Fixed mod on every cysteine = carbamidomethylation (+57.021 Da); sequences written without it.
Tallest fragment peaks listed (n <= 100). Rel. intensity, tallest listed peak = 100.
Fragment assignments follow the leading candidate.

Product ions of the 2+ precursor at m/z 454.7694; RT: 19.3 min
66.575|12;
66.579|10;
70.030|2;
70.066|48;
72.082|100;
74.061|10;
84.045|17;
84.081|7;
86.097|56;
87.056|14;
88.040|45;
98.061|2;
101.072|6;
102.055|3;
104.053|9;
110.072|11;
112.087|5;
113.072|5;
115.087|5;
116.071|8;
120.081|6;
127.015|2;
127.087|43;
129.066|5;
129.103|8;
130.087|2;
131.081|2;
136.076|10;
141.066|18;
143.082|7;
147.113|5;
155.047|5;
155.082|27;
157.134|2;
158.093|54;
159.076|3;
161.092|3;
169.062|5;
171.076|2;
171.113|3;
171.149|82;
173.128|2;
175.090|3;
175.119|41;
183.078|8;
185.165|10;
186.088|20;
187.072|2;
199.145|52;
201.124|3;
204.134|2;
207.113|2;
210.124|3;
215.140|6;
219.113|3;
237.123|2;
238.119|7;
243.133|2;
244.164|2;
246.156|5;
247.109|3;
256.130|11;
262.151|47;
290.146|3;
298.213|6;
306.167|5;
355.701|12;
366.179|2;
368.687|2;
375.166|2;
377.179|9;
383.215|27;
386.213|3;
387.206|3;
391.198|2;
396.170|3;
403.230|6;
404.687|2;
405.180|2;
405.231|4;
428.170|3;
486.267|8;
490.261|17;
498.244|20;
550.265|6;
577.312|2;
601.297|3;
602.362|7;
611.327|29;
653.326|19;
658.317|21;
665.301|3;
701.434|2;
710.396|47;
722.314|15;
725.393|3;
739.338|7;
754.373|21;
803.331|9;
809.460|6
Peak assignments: 175.119 = y1 +R, 246.156 = y2 +A, 383.215 = y3 +H, 498.244 = y4 +D, 611.327 = y5 +L, 306.167 = y5^2, 710.396 = y6 +V, 355.701 = y6^2, 809.460 = y7 +V, 405.231 = y7^2, 199.145 = b2 +VV, 298.213 = b3 +V, 158.093 = y1-17, 171.149 = a2, 366.179 = int LDH, 72.082 = immonium V, 86.097 = immonium L/I, 88.040 = immonium D, 110.072 = immonium H, 112.087 = immonium R-17
Match: VVVLDHAR
Estimated probability: 0.99
Other possibilities: n/a
Mods: none | Molecular formula: C40H69N13O11 | Mass error: +0.3 ppm | Share of listed intensity explained: 49% | Bonds covered: 7 of 7 | From protein: HI0933 family protein (Pden_1232, A1B1E3) | Residues: 33-40 | Organism: Paracoccus denitrificans | Stretches of unproven order: none

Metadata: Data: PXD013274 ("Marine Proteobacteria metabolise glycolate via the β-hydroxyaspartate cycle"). The sample analysed here came from Paracoccus denitrificans PD1222. Recorded for this sample: strain: PD1222; material: cells; time: mid-exponential phase; extract: SDS lysate, tryptic peptides (SP3). The peptides come from proteins digested with trypsin. Tandem mass spectra were obtained on Q Exactive.